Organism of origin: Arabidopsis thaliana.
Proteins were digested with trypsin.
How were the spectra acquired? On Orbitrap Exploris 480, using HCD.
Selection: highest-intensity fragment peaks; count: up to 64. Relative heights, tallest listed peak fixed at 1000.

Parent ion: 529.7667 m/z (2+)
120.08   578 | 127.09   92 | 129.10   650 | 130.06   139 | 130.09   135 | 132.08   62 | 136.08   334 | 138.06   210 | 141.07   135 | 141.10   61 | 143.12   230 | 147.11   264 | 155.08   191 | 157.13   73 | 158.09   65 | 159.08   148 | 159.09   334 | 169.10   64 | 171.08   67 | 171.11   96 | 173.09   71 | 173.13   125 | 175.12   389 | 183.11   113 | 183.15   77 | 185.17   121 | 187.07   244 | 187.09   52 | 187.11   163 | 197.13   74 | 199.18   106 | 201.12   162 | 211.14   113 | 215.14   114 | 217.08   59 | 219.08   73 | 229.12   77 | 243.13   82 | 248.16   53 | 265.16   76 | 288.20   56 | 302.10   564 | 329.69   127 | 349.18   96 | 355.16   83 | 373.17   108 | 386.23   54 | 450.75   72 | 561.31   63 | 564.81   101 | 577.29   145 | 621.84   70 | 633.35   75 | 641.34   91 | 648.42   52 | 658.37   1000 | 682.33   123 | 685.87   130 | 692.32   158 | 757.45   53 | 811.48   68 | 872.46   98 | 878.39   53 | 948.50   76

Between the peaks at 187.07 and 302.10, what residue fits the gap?
The match is aspartate (D): gap 115.03, residue mass 115.03.

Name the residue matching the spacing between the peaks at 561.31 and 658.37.
A difference of 97.06 is observed; it matches proline (P), residue mass 97.05.

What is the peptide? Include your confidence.
ADDVPLSWR (99%)

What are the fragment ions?
158.09 is y1-NH3+, 159.08 is a2+, 159.09 is W immonium, 175.12 is y1+, 187.07 is b2+, 302.10 is b3+, 329.69 is y5++, 561.31 is y4+, 641.34 is y5-NH3+, 658.37 is y5+, 872.46 is y7+

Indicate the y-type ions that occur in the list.
y1, y4, y5 and y7.

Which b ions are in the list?
b2 and b3.

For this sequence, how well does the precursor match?
Calc. m/z 529.7669, error -0.4 ppm.